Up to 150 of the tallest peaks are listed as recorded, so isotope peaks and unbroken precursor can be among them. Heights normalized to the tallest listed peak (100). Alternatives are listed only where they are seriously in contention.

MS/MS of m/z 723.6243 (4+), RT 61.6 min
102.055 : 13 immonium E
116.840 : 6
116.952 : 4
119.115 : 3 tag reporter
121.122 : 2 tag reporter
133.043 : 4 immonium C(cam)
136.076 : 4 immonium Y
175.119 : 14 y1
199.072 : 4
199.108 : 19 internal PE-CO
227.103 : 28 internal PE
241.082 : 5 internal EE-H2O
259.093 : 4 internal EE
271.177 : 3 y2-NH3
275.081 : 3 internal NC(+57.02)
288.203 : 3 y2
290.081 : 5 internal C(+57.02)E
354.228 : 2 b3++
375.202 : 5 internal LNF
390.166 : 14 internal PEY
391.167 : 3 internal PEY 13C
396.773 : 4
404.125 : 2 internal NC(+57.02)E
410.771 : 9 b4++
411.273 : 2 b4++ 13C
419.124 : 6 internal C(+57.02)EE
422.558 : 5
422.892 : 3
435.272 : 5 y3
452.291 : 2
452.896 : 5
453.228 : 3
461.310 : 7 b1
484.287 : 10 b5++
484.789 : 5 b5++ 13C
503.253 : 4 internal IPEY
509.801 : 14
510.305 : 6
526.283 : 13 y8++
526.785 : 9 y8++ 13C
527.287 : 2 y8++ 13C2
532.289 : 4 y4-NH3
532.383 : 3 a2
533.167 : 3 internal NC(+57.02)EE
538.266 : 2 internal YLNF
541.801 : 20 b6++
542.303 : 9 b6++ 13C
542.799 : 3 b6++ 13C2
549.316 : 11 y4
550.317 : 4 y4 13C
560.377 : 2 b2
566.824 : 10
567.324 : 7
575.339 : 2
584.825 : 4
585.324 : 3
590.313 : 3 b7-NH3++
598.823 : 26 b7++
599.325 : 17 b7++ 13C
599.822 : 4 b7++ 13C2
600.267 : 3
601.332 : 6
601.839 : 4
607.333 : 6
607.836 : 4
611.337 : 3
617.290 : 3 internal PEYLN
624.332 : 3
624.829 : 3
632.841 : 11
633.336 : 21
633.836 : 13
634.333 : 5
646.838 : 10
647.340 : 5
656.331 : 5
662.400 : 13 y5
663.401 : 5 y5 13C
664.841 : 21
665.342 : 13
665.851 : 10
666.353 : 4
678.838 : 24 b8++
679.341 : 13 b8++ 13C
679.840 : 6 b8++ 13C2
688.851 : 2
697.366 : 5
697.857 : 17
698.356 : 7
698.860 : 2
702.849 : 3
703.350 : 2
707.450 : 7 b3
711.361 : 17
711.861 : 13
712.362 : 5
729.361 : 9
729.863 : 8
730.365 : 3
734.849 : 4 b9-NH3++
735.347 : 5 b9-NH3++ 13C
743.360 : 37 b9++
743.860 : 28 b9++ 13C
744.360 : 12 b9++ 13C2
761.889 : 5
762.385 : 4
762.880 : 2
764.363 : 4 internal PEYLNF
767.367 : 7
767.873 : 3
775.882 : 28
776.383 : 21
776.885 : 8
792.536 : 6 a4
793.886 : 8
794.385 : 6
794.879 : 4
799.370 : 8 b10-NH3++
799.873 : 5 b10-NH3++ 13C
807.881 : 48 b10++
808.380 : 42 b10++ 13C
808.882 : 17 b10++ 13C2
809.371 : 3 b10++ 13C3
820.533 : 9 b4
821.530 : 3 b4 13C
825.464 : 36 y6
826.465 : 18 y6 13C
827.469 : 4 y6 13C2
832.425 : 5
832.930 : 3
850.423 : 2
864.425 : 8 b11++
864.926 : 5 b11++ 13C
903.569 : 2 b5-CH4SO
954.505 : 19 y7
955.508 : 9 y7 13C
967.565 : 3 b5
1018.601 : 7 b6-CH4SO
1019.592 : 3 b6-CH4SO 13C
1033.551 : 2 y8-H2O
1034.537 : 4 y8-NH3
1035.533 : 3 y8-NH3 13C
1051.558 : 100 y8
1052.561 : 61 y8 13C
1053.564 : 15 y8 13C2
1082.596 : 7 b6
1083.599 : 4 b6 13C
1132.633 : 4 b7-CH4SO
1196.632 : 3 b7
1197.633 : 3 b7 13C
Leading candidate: (+304.21)-RVFIM(+15.99)DNC(+57.02)EELIPEYLNFIR [99%]
Mods: an iTRAQ 8-plex tag on the N-terminus, oxidation on M5 and carbamidomethylation on C8 | Formula: C123[13C]7H203N32[15N]O37S2 | Theoretical neutral mass: 2890.4664 Da | Neutral mass: 2890.468 Da | Residues the ladder does not order: none

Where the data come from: Sampled organism(s): Rattus rattus. Conditions of this sample: material: INS-1E insulinoma cells; strain: INS-1E. The protein sample was treated with trypsin for digestion. Spectra were acquired by HCD fragmentation; the instrument was LTQ Orbitrap Velos.